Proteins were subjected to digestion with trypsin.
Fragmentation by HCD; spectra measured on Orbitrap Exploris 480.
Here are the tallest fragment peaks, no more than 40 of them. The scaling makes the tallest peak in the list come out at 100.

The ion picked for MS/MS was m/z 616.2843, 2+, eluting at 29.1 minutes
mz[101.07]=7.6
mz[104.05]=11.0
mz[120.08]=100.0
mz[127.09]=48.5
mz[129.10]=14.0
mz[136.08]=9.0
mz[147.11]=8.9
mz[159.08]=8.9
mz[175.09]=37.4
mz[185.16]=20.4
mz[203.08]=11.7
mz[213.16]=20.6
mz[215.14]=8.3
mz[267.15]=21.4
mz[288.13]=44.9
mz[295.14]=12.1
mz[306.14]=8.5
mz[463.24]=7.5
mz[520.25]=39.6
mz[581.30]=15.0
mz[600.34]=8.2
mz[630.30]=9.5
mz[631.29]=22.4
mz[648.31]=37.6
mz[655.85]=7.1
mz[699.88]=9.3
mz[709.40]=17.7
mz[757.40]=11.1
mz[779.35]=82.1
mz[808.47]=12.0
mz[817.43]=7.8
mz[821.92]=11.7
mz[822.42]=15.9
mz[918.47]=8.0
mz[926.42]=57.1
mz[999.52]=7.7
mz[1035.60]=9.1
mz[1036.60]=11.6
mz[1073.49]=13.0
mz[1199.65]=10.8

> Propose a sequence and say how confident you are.
1. GTFFMQGCNVK: almost certain, 99%

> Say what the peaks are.
- y1, 147.11
- y4, 463.24
- y5, 520.25
- y6, 648.31
- y7, 779.35
- y8, 926.42
- y9, 1073.49
- b2, 159.08
- b3, 306.14
- y1-18, 129.10
- y6-17, 631.29
- b3-18, 288.13
- int. FF-28, 267.15
- int. FF, 295.14
- imm(Q), 101.07
- imm(M), 104.05
- imm(F), 120.08
Likely also present: AMEDAQYNLVKFTSAR (3+, m/z 615.31): b2 203.08, y5 581.30, y6 709.40, y7 808.47, y9 1035.60